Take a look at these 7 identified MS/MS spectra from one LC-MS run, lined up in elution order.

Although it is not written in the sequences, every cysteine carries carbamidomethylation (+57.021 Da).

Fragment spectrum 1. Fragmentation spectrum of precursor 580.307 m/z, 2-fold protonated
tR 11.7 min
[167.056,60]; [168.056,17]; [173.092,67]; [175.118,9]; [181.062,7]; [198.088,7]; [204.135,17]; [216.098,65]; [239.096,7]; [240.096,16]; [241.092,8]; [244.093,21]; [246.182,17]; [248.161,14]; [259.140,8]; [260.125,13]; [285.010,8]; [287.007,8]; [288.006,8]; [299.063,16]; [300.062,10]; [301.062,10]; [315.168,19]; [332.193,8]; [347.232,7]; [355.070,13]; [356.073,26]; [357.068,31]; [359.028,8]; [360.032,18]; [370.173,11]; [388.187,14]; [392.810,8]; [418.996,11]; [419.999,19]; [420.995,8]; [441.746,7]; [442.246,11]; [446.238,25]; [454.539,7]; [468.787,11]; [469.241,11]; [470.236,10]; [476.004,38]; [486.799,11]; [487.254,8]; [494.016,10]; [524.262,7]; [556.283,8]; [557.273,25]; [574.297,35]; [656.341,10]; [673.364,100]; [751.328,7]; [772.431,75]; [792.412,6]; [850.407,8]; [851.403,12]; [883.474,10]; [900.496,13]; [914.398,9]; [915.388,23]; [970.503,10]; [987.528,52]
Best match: TASQVVQNQGK
Conf.: 99%
Backbone bonds with an ion: 8 of 10; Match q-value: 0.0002; Observed mass: 1158.599 Da; Stretches of unproven order: T1-A2, G10-K11
Assignments:
[167.056,60] "none"; [168.056,17] "none"; [173.092,67] "b2"; [175.118,9] "none"; [181.062,7] "none"; [198.088,7] "SQ-H2O internal"; [204.135,17] "y2"; [216.098,65] "SQ internal"; [239.096,7] "none"; [240.096,16] "none"; [241.092,8] "none"; [244.093,21] "none"; [246.182,17] "none"; [248.161,14] "none"; [259.140,8] "none"; [260.125,13] "b3"; [285.010,8] "none"; [287.007,8] "none"; [288.006,8] "none"; [299.063,16] "none"; [300.062,10] "none"; [301.062,10] "none"; [315.168,19] "y3-NH3"; [332.193,8] "y3"; [347.232,7] "none"; [355.070,13] "none"; [356.073,26] "none"; [357.068,31] "none"; [359.028,8] "none"; [360.032,18] "none"; [370.173,11] "b4-H2O"; [388.187,14] "b4"; [392.810,8] "none"; [418.996,11] "none"; [419.999,19] "none"; [420.995,8] "none"; [441.746,7] "none"; [442.246,11] "none"; [446.238,25] "y4"; [454.539,7] "none"; [468.787,11] "none"; [469.241,11] "b5-H2O"; [470.236,10] "VQNQ internal"; [476.004,38] "none"; [486.799,11] "none"; [487.254,8] "b5"; [494.016,10] "none"; [524.262,7] "none"; [556.283,8] "none"; [557.273,25] "y5-NH3"; [574.297,35] "y5"; [656.341,10] "y6-NH3"; [673.364,100] "y6"; [751.328,7] "none"; [772.431,75] "y7"; [792.412,6] "none"; [850.407,8] "none"; [851.403,12] "none"; [883.474,10] "y8-NH3"; [900.496,13] "y8"; [914.398,9] "none"; [915.388,23] "none"; [970.503,10] "y9-NH3"; [987.528,52] "y9"

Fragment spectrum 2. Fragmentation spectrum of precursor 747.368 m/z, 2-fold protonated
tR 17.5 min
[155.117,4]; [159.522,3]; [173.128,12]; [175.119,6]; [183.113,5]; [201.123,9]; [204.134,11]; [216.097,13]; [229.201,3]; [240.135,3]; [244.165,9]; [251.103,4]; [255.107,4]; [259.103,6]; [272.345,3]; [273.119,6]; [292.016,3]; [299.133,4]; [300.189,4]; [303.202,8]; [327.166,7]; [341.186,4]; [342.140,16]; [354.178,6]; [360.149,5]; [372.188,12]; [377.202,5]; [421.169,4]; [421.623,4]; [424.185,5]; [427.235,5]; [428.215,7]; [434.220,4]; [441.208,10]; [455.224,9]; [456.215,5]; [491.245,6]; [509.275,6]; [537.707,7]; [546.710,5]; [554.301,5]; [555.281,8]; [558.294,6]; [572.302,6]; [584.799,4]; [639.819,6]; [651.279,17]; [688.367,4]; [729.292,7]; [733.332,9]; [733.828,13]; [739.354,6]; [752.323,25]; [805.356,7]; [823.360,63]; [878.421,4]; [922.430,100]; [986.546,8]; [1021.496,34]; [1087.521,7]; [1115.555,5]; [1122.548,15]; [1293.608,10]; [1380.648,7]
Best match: LSGNTVVATCGGTEK
Conf.: 99%
Backbone bonds with an ion: 11 of 14; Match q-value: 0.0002; Observed mass: 1492.721 Da; Stretches of unproven order: G3-N4, T13-K15
Assignments:
[155.117,4] "none"; [159.522,3] "none"; [173.128,12] "a2"; [175.119,6] "none"; [183.113,5] "b2-H2O"; [201.123,9] "b2"; [204.134,11] "none"; [216.097,13] "NT internal"; [229.201,3] "none"; [240.135,3] "b3-H2O"; [244.165,9] "none"; [251.103,4] "none"; [255.107,4] "GNT-H2O internal"; [259.103,6] "SGN internal"; [272.345,3] "none"; [273.119,6] "GNT internal"; [292.016,3] "none"; [299.133,4] "none"; [300.189,4] "TVV internal"; [303.202,8] "none"; [327.166,7] "none"; [341.186,4] "none"; [342.140,16] "none"; [354.178,6] "b4-H2O"; [360.149,5] "SGNT internal"; [372.188,12] "b4"; [377.202,5] "y3"; [421.169,4] "none"; [421.623,4] "none"; [424.185,5] "none"; [427.235,5] "none"; [428.215,7] "none"; [434.220,4] "y4"; [441.208,10] "none"; [455.224,9] "b5-H2O"; [456.215,5] "none"; [491.245,6] "y5"; [509.275,6] "none"; [537.707,7] "none"; [546.710,5] "none"; [554.301,5] "none"; [555.281,8] "b6-NH3"; [558.294,6] "none"; [572.302,6] "b6"; [584.799,4] "none"; [639.819,6] "none"; [651.279,17] "y6"; [688.367,4] "none"; [729.292,7] "none"; [733.332,9] "none"; [733.828,13] "none"; [739.354,6] "none"; [752.323,25] "y7"; [805.356,7] "y8-H2O"; [823.360,63] "y8"; [878.421,4] "none"; [922.430,100] "y9"; [986.546,8] "none"; [1021.496,34] "y10"; [1087.521,7] "none"; [1115.555,5] "none"; [1122.548,15] "y11"; [1293.608,10] "y13"; [1380.648,7] "y14"

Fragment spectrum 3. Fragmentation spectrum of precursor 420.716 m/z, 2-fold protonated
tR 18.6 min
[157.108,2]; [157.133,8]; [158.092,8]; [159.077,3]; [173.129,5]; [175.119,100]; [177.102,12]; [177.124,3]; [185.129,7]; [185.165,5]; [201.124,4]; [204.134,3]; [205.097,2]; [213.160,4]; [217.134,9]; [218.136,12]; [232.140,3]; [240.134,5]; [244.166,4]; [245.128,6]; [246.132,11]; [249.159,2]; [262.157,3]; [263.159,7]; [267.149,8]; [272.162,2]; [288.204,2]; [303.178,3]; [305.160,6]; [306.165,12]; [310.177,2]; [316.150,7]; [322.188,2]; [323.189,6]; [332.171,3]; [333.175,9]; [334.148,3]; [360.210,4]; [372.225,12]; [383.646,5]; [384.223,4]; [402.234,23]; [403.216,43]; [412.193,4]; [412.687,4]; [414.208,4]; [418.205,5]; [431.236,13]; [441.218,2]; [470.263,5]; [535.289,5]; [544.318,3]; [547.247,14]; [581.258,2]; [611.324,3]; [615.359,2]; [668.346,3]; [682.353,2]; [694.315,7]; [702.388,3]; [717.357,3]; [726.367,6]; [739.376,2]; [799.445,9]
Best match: TGFYPAGK
Conf.: 90%
Backbone bonds with an ion: 6 of 7; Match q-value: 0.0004; Observed mass: 839.417 Da; Stretches of unproven order: P5-A6
Assignments:
[157.108,2] "none"; [157.133,8] "none"; [158.092,8] "none"; [159.077,3] "b2"; [173.129,5] "none"; [175.119,100] "none"; [177.102,12] "none"; [177.124,3] "none"; [185.129,7] "none"; [185.165,5] "none"; [201.124,4] "none"; [204.134,3] "y2"; [205.097,2] "none"; [213.160,4] "none"; [217.134,9] "none"; [218.136,12] "none"; [232.140,3] "none"; [240.134,5] "none"; [244.166,4] "none"; [245.128,6] "none"; [246.132,11] "none"; [249.159,2] "none"; [262.157,3] "none"; [263.159,7] "none"; [267.149,8] "none"; [272.162,2] "none"; [288.204,2] "none"; [303.178,3] "none"; [305.160,6] "none"; [306.165,12] "none"; [310.177,2] "none"; [316.150,7] "none"; [322.188,2] "none"; [323.189,6] "none"; [332.171,3] "none"; [333.175,9] "none"; [334.148,3] "none"; [360.210,4] "none"; [372.225,12] "y4"; [383.646,5] "none"; [384.223,4] "none"; [402.234,23] "none"; [403.216,43] "none"; [412.193,4] "none"; [412.687,4] "none"; [414.208,4] "none"; [418.205,5] "none"; [431.236,13] "none"; [441.218,2] "none"; [470.263,5] "none"; [535.289,5] "y5"; [544.318,3] "none"; [547.247,14] "none"; [581.258,2] "none"; [611.324,3] "none"; [615.359,2] "none"; [668.346,3] "none"; [682.353,2] "y6"; [694.315,7] "b7"; [702.388,3] "none"; [717.357,3] "none"; [726.367,6] "none"; [739.376,2] "y7"; [799.445,9] "none"

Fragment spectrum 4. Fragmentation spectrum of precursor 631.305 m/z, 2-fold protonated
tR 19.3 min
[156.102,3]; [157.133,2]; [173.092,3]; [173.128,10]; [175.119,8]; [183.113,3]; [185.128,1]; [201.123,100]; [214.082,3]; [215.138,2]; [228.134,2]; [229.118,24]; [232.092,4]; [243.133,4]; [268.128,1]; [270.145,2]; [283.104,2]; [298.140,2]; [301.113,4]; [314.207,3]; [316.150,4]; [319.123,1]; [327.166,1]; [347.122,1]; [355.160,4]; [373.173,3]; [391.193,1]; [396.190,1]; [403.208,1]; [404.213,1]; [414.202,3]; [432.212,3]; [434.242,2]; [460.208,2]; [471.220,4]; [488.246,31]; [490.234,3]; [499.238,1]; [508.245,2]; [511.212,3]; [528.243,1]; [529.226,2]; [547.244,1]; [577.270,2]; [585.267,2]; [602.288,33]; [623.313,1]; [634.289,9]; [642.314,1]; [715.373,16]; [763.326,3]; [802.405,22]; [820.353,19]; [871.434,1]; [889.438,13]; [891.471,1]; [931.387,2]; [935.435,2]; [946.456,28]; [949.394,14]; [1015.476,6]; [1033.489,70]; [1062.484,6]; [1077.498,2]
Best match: DISGSSINPSER
Conf.: 99%
Backbone bonds with an ion: 9 of 11; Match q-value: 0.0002; Observed mass: 1260.595 Da; Stretches of unproven order: D1-I2, S10-E11
Assignments:
[156.102,3] "none"; [157.133,2] "none"; [173.092,3] "none"; [173.128,10] "none"; [175.119,8] "y1"; [183.113,3] "none"; [185.128,1] "none"; [201.123,100] "a2"; [214.082,3] "SGS-H2O internal"; [215.138,2] "none"; [228.134,2] "IN internal"; [229.118,24] "b2"; [232.092,4] "SGS internal"; [243.133,4] "none"; [268.128,1] "none"; [270.145,2] "none"; [283.104,2] "none"; [298.140,2] "b3-H2O"; [301.113,4] "none"; [314.207,3] "none"; [316.150,4] "b3"; [319.123,1] "SGSS internal"; [327.166,1] "none"; [347.122,1] "none"; [355.160,4] "b4-H2O"; [373.173,3] "b4"; [391.193,1] "y3"; [396.190,1] "none"; [403.208,1] "none"; [404.213,1] "none"; [414.202,3] "none"; [432.212,3] "a5"; [434.242,2] "none"; [460.208,2] "b5"; [471.220,4] "y4-NH3"; [488.246,31] "y4"; [490.234,3] "none"; [499.238,1] "none"; [508.245,2] "y10-H2O^2+"; [511.212,3] "none"; [528.243,1] "none"; [529.226,2] "b6-H2O"; [547.244,1] "none"; [577.270,2] "none"; [585.267,2] "y5-NH3"; [602.288,33] "y5"; [623.313,1] "none"; [634.289,9] "none"; [642.314,1] "b7-H2O"; [715.373,16] "y6"; [763.326,3] "none"; [802.405,22] "y7"; [820.353,19] "none"; [871.434,1] "y8-H2O"; [889.438,13] "y8"; [891.471,1] "none"; [931.387,2] "none"; [935.435,2] "none"; [946.456,28] "y9"; [949.394,14] "none"; [1015.476,6] "y10-H2O"; [1033.489,70] "y10"; [1062.484,6] "none"; [1077.498,2] "none"
Apparently also in the isolation window: SLLEGEGSSGGGGR/2 at m/z 631.80, with b3 = 314.21 | y5 = 403.21 | y6 = 490.23 | y7 = 577.27 | y8 = 634.29 | y10 = 820.35 | y11 = 949.39 | y12 = 1062.48

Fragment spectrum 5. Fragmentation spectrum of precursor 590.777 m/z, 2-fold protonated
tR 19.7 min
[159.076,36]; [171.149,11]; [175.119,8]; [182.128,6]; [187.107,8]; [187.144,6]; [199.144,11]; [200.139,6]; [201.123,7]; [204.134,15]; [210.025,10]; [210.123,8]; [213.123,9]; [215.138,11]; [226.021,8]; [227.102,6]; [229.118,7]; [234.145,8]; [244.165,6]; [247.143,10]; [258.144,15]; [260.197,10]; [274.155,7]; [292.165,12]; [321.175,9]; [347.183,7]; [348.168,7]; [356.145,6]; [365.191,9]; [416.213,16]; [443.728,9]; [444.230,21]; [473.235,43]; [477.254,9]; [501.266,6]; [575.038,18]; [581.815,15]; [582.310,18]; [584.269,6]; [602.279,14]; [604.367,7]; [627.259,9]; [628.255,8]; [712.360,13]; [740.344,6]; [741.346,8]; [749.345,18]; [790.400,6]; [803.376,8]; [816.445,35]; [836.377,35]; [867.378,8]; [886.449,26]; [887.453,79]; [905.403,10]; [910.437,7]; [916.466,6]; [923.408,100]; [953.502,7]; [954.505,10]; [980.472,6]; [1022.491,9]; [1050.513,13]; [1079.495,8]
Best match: TGVSSFEGPDGK
Conf.: 99%
Backbone bonds with an ion: 9 of 11; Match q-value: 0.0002; Observed mass: 1179.539 Da; Stretches of unproven order: P9-D10, G11-K12
Assignments:
[159.076,36] "b2"; [171.149,11] "none"; [175.119,8] "none"; [182.128,6] "none"; [187.107,8] "y2-NH3"; [187.144,6] "none"; [199.144,11] "none"; [200.139,6] "none"; [201.123,7] "none"; [204.134,15] "y2"; [210.025,10] "none"; [210.123,8] "none"; [213.123,9] "none"; [215.138,11] "none"; [226.021,8] "none"; [227.102,6] "none"; [229.118,7] "none"; [234.145,8] "none"; [244.165,6] "none"; [247.143,10] "none"; [258.144,15] "b3"; [260.197,10] "none"; [274.155,7] "none"; [292.165,12] "none"; [321.175,9] "none"; [347.183,7] "none"; [348.168,7] "none"; [356.145,6] "none"; [365.191,9] "none"; [416.213,16] "y4"; [443.728,9] "none"; [444.230,21] "none"; [473.235,43] "y5"; [477.254,9] "none"; [501.266,6] "none"; [575.038,18] "none"; [581.815,15] "none"; [582.310,18] "none"; [584.269,6] "y6-H2O"; [602.279,14] "y6"; [604.367,7] "none"; [627.259,9] "none"; [628.255,8] "none"; [712.360,13] "none"; [740.344,6] "none"; [741.346,8] "none"; [749.345,18] "y7"; [790.400,6] "none"; [803.376,8] "none"; [816.445,35] "none"; [836.377,35] "y8"; [867.378,8] "none"; [886.449,26] "none"; [887.453,79] "none"; [905.403,10] "y9-H2O"; [910.437,7] "none"; [916.466,6] "none"; [923.408,100] "y9"; [953.502,7] "none"; [954.505,10] "none"; [980.472,6] "none"; [1022.491,9] "none"; [1050.513,13] "none"; [1079.495,8] "y11"

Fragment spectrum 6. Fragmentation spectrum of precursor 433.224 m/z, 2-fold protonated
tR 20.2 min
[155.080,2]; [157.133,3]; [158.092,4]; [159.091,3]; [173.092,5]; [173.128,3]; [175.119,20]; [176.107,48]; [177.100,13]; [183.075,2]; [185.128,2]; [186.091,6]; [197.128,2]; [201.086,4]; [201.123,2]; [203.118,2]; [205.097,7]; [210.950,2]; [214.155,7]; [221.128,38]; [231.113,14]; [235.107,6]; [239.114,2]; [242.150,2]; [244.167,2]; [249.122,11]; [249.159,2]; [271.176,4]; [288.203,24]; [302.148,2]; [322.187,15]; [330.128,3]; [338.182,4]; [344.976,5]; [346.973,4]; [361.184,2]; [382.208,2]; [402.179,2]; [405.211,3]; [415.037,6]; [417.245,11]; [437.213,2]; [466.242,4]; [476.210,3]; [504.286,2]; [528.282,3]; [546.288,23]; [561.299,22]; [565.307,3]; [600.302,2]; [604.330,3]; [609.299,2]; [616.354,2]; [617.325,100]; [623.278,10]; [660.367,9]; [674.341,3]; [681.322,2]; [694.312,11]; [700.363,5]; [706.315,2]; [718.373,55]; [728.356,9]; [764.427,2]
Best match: FTAEELR
Conf.: 99%
Backbone bonds with an ion: 6 of 6; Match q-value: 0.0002; Observed mass: 864.433 Da; Stretches of unproven order: none
Assignments:
[155.080,2] "TA-H2O internal"; [157.133,3] "none"; [158.092,4] "y1-NH3"; [159.091,3] "none"; [173.092,5] "TA internal"; [173.128,3] "none"; [175.119,20] "y1"; [176.107,48] "none"; [177.100,13] "none"; [183.075,2] "AE-H2O internal"; [185.128,2] "none"; [186.091,6] "none"; [197.128,2] "none"; [201.086,4] "AE internal"; [201.123,2] "none"; [203.118,2] "none"; [205.097,7] "none"; [210.950,2] "none"; [214.155,7] "none"; [221.128,38] "a2"; [231.113,14] "b2-H2O"; [235.107,6] "none"; [239.114,2] "none"; [242.150,2] "none"; [244.167,2] "none"; [249.122,11] "b2"; [249.159,2] "none"; [271.176,4] "y2-NH3"; [288.203,24] "y2"; [302.148,2] "b3-H2O"; [322.187,15] "none"; [330.128,3] "AEE internal"; [338.182,4] "none"; [344.976,5] "none"; [346.973,4] "none"; [361.184,2] "none"; [382.208,2] "none"; [402.179,2] "none"; [405.211,3] "none"; [415.037,6] "none"; [417.245,11] "y3"; [437.213,2] "none"; [466.242,4] "none"; [476.210,3] "none"; [504.286,2] "none"; [528.282,3] "y4-H2O"; [546.288,23] "y4"; [561.299,22] "none"; [565.307,3] "none"; [600.302,2] "y5-NH3"; [604.330,3] "none"; [609.299,2] "none"; [616.354,2] "none"; [617.325,100] "y5"; [623.278,10] "none"; [660.367,9] "none"; [674.341,3] "none"; [681.322,2] "none"; [694.312,11] "none"; [700.363,5] "y6-H2O"; [706.315,2] "none"; [718.373,55] "y6"; [728.356,9] "none"; [764.427,2] "none"

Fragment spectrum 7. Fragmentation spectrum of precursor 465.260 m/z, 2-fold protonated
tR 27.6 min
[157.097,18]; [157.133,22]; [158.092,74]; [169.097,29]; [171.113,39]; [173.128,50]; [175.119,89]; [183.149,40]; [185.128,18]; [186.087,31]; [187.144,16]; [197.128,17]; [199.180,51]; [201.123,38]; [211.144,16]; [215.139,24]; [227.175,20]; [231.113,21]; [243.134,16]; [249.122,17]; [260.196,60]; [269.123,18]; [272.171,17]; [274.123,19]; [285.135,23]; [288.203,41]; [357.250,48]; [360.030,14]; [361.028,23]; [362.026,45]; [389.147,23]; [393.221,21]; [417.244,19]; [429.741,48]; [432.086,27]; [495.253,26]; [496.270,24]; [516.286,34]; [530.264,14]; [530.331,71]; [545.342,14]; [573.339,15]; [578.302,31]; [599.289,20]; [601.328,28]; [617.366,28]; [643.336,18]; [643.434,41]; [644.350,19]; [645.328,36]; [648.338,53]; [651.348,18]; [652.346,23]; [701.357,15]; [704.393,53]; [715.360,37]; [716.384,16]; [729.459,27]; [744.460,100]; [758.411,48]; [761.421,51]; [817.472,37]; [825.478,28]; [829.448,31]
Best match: APICIDLK
Conf.: 90%
Backbone bonds with an ion: 4 of 7; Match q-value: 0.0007; Observed mass: 928.505 Da; Stretches of unproven order: C4-D6, L7-K8
Assignments:
[157.097,18] "none"; [157.133,22] "none"; [158.092,74] "none"; [169.097,29] "b2"; [171.113,39] "none"; [173.128,50] "none"; [175.119,89] "none"; [183.149,40] "none"; [185.128,18] "none"; [186.087,31] "none"; [187.144,16] "none"; [197.128,17] "none"; [199.180,51] "none"; [201.123,38] "none"; [211.144,16] "none"; [215.139,24] "none"; [227.175,20] "none"; [231.113,21] "none"; [243.134,16] "none"; [249.122,17] "none"; [260.196,60] "y2"; [269.123,18] "none"; [272.171,17] "none"; [274.123,19] "none"; [285.135,23] "none"; [288.203,41] "none"; [357.250,48] "none"; [360.030,14] "none"; [361.028,23] "none"; [362.026,45] "none"; [389.147,23] "none"; [393.221,21] "none"; [417.244,19] "none"; [429.741,48] "y7^2+"; [432.086,27] "none"; [495.253,26] "none"; [496.270,24] "none"; [516.286,34] "none"; [530.264,14] "none"; [530.331,71] "none"; [545.342,14] "none"; [573.339,15] "none"; [578.302,31] "none"; [599.289,20] "none"; [601.328,28] "none"; [617.366,28] "none"; [643.336,18] "none"; [643.434,41] "none"; [644.350,19] "none"; [645.328,36] "none"; [648.338,53] "y5"; [651.348,18] "none"; [652.346,23] "none"; [701.357,15] "none"; [704.393,53] "none"; [715.360,37] "none"; [716.384,16] "none"; [729.459,27] "none"; [744.460,100] "none"; [758.411,48] "none"; [761.421,51] "y6"; [817.472,37] "none"; [825.478,28] "none"; [829.448,31] "none"

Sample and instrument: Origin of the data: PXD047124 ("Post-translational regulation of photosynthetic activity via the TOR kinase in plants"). In terms of species, the sample is from Nicotiana benthamiana. Sample details: material: leaf; treatment: biotin labelling; time: 30 min; extract: streptavidin enrichment of biotinylated proteins. Protease: trypsin. Measured on Q Exactive (HCD).